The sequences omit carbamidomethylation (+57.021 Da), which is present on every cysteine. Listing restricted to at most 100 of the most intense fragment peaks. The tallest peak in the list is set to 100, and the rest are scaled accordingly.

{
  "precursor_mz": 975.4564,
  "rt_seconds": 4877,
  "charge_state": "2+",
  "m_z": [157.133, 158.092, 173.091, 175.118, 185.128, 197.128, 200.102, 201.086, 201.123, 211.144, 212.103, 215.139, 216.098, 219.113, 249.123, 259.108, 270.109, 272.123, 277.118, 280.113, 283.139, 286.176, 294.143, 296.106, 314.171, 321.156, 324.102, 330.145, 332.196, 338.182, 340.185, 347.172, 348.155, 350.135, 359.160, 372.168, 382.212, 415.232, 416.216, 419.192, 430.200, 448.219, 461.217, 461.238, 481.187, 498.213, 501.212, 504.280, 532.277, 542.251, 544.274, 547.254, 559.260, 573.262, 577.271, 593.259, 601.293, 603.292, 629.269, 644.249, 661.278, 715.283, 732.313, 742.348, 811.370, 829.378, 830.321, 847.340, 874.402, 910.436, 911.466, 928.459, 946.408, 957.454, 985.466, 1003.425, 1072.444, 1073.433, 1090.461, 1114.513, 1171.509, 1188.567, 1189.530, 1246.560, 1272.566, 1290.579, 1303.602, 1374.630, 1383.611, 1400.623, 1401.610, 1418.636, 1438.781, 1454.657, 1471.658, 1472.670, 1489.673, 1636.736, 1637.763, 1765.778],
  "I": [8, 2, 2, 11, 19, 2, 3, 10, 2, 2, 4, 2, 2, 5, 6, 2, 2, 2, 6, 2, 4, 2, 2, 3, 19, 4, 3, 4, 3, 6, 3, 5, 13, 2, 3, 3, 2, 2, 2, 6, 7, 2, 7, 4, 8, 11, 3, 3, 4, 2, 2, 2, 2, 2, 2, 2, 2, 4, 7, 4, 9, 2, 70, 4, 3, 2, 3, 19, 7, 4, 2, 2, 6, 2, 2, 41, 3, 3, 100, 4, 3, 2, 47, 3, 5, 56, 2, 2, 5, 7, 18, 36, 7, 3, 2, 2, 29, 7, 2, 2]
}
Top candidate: LAEFAQTVSGVDAYCYR, probability 99%
Elemental formula: C86H128N22O28S
Precursor mass error: -0.3 ppm
Explained intensity: 83%
Backbone bonds with an ion: 15 of 16
Observed mass: 1948.898 Da
Residues the ladder does not order: L1-A2
Fragment matches: 157.133 a(2), 158.092 y(1)-NH3, 173.091 int. AE-CO, 175.118 y(1), 185.128 b(2), 200.102 int. AQ, 201.086 int. AE, 201.123 int. TV, 219.113 int. FA, 249.123 int. EF-CO, 259.108 int. EF-H2O, 272.123 int. GVD, 277.118 int. EF, 286.176 a(3), 296.106 int. YC-CO, 314.171 b(3), 321.156 y(2)-NH3, 324.102 int. YC, 330.145 int. AEF-H2O, 338.182 y(2), 347.172 int. FAQ, 348.155 int. AEF, 350.135 int. DAY, 416.216 int. QTVS, 419.192 int. AEFA, 448.219 int. FAQT, 461.238 b(4), 481.187 y(3)-NH3, 498.213 y(3), 504.280 a(5), 532.277 b(5), 644.249 y(4)-NH3, 661.278 y(4), 715.283 y(5)-NH3, 732.313 y(5), 830.321 y(6)-NH3, 847.340 y(6), 946.408 y(7), 1003.425 y(8), 1072.444 y(9)-H2O, 1073.433 y(9)-NH3, 1090.461 y(9), 1171.509 y(10)-H2O, 1189.530 y(10), 1272.566 y(11)-H2O, 1290.579 y(11), 1400.623 y(12)-H2O, 1401.610 y(12)-NH3, 1418.636 y(12), 1471.658 y(13)-H2O, 1472.670 y(13)-H2O M+1, 1489.673 y(13), 1636.736 y(14), 1765.778 y(15)

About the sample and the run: Sample conditions: organism: Cuerna striata; material: spermatostyles (pooled from several males); extract: SDS-PAGE gel slice, in-gel tryptic digest; fraction: gel slice 3. Cleaved with trypsin. Instrument | Orbitrap Fusion Lumos.